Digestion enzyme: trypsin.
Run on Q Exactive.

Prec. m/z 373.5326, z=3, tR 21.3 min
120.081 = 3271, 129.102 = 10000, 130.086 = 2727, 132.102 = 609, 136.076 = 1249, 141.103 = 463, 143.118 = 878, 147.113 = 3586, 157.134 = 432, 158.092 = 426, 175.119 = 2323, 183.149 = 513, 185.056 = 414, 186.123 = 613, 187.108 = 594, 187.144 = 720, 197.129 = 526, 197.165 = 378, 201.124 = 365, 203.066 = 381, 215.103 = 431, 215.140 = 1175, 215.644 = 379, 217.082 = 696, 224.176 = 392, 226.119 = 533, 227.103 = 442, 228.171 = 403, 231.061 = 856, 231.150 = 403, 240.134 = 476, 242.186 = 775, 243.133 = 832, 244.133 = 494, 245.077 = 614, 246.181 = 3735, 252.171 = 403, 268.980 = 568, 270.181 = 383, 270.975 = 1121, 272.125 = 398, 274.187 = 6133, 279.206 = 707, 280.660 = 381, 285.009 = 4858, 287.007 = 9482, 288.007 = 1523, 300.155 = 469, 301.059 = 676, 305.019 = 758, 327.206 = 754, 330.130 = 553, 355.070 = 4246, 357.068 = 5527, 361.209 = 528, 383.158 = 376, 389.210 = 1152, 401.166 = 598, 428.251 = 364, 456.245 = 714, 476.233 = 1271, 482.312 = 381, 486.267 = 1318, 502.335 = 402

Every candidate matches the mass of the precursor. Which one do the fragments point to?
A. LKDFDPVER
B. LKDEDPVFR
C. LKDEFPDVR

LKDEFPDVR, choice C.

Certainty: near certain
Ions assigned: 274.187 = y2, 120.081 = immonium F, 175.119 = y1, 486.267 = y4, 389.210 = y3, 242.186 = b2, 158.092 = y1-NH3, 224.176 = b2-H2O